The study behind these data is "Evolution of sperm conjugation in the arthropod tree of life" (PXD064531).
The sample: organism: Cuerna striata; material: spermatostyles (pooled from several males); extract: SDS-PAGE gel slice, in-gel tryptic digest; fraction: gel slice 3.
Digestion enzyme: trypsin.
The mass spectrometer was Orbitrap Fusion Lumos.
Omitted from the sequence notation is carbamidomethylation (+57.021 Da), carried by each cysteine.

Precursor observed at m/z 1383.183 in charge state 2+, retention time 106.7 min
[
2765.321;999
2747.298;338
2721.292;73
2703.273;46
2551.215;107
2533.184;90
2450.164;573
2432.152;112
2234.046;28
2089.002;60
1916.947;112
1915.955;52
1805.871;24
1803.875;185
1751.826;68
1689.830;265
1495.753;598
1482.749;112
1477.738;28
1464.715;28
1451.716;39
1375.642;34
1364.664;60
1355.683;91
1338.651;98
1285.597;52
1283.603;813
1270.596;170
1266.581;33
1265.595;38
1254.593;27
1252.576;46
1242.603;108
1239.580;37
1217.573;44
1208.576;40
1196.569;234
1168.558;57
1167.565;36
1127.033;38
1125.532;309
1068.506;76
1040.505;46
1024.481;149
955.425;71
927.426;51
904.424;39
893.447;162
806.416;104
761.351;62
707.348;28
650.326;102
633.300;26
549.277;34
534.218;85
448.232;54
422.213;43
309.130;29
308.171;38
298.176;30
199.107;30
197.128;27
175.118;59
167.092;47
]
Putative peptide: LSNPTYGDLNHLVSLTM(+15.99)SGVTTCLR, about even, 55%; LSNPTYGDLNH(+15.99)LVSLTMSGVTTCLR, less likely, 30%
These differ only in where the modification sits.
Precursor neutral mass: 2764.351 Da
Fragment annotation, taking the likeliest candidate:
- y1, 175.118
- y3, 448.232
- y4, 549.277
- y5-NH3, 633.300
- y5, 650.326
- y7, 806.416
- y8, 893.447
- y21-H2O^2, 1168.558
- b23^2, 1239.580